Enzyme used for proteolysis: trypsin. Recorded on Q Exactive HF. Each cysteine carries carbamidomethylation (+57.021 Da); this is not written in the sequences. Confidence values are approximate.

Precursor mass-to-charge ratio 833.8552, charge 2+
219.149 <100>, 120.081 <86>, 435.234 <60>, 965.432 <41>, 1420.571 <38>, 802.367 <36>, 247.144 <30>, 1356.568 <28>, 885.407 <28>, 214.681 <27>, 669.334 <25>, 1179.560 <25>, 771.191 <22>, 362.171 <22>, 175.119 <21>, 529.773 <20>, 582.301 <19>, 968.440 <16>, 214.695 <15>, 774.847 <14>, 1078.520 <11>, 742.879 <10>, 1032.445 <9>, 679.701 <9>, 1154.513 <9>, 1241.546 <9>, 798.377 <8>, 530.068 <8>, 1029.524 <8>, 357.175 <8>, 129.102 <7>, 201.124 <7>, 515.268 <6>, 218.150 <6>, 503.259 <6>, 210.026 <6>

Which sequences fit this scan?
FVDSGEM(+15.99)SESFPYR - very high, 99%

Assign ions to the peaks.
y1 at 175.12; y3 at 435.23; y4 at 582.30; y5 at 669.33; y6 at 798.38; y7 at 885.41; y8 at 1032.45; y12 at 1420.57; b2 at 247.14; b3 at 362.17; y8-CH4SO at 968.44; y10-CH4SO at 1154.51; y11-CH4SO at 1241.55; y12-CH4SO at 1356.57; a2 at 219.15; imm. F at 120.08
Another precursor seems to contribute: VTSSITIYPSDSSGPR, 2+, precursor 833.92. Ions: b2 at 201.12; y5 at 503.26; y8 at 802.37; y9 at 965.43; y10 at 1078.52; y11 at 1179.56